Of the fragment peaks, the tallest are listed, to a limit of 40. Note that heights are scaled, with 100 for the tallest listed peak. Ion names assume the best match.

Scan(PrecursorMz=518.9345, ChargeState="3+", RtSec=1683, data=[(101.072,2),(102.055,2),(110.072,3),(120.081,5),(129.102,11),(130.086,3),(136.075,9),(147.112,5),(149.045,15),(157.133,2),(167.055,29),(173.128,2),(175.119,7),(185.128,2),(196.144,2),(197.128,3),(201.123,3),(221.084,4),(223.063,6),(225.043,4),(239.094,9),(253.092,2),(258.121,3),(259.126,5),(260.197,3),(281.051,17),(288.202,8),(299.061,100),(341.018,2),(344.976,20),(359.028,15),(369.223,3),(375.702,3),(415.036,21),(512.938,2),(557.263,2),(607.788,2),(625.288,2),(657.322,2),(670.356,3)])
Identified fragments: 101.07 [a1+]; 102.06 [imm E]; 175.12 [y1+]; 288.20 [y2+]; 512.94 [parent-H2O+++]; 607.79 [y10++]; 625.29 [b11-H2O++]; 657.32 [y11++]
ID: QLVEQGREPDDLR (90%)
Mods: none | Molecular formula: C64H107N21O24 | Precursor mass error: +1.2 ppm | Intensity explained: 8% | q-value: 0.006 | Precursor neutral mass: 1553.782 Da

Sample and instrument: The protein sample was treated with trypsin for digestion. The instrument used was Q Exactive HF.